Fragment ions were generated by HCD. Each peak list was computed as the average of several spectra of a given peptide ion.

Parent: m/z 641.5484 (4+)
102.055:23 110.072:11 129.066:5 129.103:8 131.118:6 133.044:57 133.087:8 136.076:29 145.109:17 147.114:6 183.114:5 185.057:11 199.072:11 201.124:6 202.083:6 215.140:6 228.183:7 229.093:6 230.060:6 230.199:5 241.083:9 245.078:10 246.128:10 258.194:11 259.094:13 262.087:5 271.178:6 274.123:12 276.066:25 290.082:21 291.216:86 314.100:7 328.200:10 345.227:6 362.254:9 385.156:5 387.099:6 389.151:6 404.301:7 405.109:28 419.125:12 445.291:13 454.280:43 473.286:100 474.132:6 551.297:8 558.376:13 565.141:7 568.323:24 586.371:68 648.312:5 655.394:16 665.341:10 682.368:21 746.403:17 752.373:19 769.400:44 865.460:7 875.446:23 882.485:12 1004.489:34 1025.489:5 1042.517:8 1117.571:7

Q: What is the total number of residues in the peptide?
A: Number of residues: 18.

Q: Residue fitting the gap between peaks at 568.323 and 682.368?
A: The interval measures 114.045 and matches asparagine (N), residue mass 114.043.

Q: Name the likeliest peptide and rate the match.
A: [+144.1021]-LSQIC[+57.0215]EELC[+57.0215]DEC[+57.0215]LSNNYK[+144.1021]
Reliability: very strong
Other contenders: none in contention

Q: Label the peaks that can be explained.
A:
ion	m/z
b3+	473.29
y1+	291.22
b4+	586.37
C(cam) immonium	133.04
y5+	769.40
y2+	454.28
b7+	1004.49
Y immonium	136.08
internal-C[+57.0215]DE	405.11
internal-C[+57.0215]D	276.07
y3+	568.32
E immonium	102.06
b6+	875.45
y4+	682.37
internal-C[+57.0215]E	290.08
y5-NH3+	752.37
b5+	746.40
cleaved tag	145.11
a4+	558.38
a3+	445.29
internal-EE	259.09
y6+	882.49
internal-C[+57.0215]EE	419.13
internal-IC[+57.0215]	274.12
b1+	258.19
internal-DE	245.08
y4-NH3+	665.34
internal-IC[+57.0215]-CO	246.13
internal-EE-H2O	241.08
y3-NH3+	551.30
y7+	1042.52
b8+	1117.57
y6-NH3+	865.46
internal-C[+57.0215]DEC[+57.0215]	565.14
b2+	345.23
internal-C[+57.0215]DE-H2O	387.10
internal-LC[+57.0215]D	389.15
internal-SN	202.08
internal-NN	229.09
internal-LS	201.12
internal-LS-H2O	183.11
a1+	230.20
internal-C[+57.0215]E-CO	262.09
y7-NH3+	1025.49

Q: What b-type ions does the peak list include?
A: b1, b2, b3, b4, b5, b6, b7 and b8.

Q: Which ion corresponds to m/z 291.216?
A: m/z: 291.216 | Ion: y1+ | Description: the last residue (K), charge 1+